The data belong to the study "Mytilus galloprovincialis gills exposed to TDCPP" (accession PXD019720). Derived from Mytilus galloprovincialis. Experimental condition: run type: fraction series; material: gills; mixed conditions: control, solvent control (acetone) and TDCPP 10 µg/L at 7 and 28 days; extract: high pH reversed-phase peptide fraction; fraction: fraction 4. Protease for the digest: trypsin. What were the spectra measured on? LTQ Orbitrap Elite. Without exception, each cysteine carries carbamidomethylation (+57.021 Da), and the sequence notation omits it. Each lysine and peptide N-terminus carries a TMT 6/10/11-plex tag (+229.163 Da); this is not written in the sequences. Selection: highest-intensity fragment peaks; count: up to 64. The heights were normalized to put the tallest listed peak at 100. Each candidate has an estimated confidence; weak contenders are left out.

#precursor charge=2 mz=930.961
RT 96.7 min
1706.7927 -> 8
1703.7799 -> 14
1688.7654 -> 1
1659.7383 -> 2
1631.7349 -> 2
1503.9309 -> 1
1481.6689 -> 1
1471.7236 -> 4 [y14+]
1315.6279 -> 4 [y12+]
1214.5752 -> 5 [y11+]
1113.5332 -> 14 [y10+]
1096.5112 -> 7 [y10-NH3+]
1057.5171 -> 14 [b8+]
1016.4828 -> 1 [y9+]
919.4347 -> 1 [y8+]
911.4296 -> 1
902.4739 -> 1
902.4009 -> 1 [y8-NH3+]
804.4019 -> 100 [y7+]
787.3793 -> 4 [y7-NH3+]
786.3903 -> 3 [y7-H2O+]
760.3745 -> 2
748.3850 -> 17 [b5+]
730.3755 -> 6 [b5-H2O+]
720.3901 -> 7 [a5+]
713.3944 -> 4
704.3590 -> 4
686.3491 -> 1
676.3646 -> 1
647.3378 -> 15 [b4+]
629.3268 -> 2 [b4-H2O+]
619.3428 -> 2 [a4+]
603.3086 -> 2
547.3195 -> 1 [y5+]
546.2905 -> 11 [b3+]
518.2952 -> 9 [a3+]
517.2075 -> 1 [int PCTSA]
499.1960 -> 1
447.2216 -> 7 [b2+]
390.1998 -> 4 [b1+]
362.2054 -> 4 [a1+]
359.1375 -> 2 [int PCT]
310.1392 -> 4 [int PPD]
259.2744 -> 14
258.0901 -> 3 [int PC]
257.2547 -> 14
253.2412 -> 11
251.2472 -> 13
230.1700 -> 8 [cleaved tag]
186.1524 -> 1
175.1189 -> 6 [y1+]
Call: CGVTTPPDPCTSALR [99%]
Modified residues: only the fixed ones | Molecular formula: C74[13C]4H130N21[15N]O26S2 | Calculated monoisotopic mass: 1859.9073 Da | Measured neutral mass: 1859.907 Da | Stretches of unproven order: P9-C10, T11-L14